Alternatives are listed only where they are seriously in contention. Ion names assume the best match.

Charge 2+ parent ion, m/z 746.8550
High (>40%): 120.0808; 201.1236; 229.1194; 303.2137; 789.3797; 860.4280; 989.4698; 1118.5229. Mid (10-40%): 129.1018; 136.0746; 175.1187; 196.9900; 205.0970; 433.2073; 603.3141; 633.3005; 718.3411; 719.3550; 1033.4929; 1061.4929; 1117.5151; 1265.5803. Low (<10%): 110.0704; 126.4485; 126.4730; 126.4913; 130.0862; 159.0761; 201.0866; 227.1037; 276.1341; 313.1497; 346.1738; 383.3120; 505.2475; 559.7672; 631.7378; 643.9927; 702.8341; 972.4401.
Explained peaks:
  175.1187 y1+ +R
  303.2137 y2+ +K
  603.3141 y5+ +NAD
  718.3411 y6+ +D
  789.3797 y7+ +A
  860.4280 y8+ +A
  989.4698 y9+ +E
  1117.5151 y11+ +GA
  229.1194 b2+ +DL
  433.2073 b4+ +FG
  972.4401 y9-NH3+
  201.1236 a2+
  201.0866 AE internal
  205.0970 FG internal
  276.1341 FGA internal
  120.0808 imm(F)
Sequences that fit:
#1 DLFGAEAADNADKR, 0.99
Chemical formula: C62H97N19O24 | Theoretical neutral mass: 1491.6954 Da | Cleavages seen: 10 of 13 | Source protein: Uncharacterized protein (SMACR_04566, A0A8S9A3H8) | Protein positions: 544-557 | Organism: Sordaria macrospora

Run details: Biological source: Sordaria macrospora. Sample conditions: strain: R19027 (wild type); genotype: wild type; genome: PRJNA391581; material: mycelium; time: 7 days; medium: BMM liquid medium; method: trypsin digestion, pH 8. Digestion protease: trypsin.